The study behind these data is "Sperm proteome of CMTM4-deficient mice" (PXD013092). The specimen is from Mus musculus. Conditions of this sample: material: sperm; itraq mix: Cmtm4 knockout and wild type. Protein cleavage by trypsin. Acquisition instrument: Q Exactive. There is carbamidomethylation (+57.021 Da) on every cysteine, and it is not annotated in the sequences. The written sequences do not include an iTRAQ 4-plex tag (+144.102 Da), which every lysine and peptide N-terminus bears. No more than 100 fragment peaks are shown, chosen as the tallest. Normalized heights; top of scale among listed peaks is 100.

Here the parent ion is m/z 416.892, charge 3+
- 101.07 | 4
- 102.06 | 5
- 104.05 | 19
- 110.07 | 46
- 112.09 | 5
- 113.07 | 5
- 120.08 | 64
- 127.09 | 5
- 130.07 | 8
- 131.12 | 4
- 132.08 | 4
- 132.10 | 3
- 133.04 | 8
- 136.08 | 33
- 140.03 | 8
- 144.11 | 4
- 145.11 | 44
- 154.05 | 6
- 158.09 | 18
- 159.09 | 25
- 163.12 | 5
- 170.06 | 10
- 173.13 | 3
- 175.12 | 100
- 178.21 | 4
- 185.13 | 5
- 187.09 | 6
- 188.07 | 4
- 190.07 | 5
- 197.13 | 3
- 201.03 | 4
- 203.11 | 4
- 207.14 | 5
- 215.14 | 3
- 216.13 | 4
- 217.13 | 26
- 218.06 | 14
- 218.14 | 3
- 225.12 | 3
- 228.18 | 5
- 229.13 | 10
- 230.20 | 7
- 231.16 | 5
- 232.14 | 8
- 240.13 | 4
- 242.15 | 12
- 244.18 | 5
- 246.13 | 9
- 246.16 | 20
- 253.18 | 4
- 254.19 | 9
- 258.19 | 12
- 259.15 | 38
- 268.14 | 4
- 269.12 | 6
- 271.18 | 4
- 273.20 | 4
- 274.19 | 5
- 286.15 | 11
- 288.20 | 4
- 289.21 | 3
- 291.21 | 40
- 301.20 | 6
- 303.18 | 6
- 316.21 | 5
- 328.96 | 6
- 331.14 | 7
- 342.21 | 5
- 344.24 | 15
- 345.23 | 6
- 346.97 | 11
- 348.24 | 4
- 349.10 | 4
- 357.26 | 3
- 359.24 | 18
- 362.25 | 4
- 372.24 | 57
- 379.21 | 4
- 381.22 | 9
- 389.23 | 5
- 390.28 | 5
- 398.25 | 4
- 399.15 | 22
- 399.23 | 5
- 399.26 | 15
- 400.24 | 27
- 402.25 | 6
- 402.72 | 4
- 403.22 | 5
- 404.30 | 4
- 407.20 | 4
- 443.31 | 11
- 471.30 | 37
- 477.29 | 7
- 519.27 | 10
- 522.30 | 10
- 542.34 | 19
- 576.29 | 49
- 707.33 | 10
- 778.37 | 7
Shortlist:
1. NLVAMGCLAR, probability 0.99
Modified residues: only the fixed ones | Bond coverage: 9 of 9 | Protein's organism: Mus musculus | Precursor neutral mass: 1247.654 Da
Fragment annotation:
175.12	y1+
372.24	b2+
576.29	y5+
145.11	cleaved tag
259.15	b1+
471.30	b3+
246.16	y2+
104.05	immonium M
542.34	b4+
359.24	y3+
158.09	y1-NH3+
344.24	a2+
443.31	a3+
707.33	y6+
229.13	y2-NH3+
519.27	y4+
133.04	immonium C(cam)
778.37	y7+
331.14	internal GCL
112.09	immonium R-NH3
231.16	a1+
342.21	y3-NH3+
349.10	internal MGC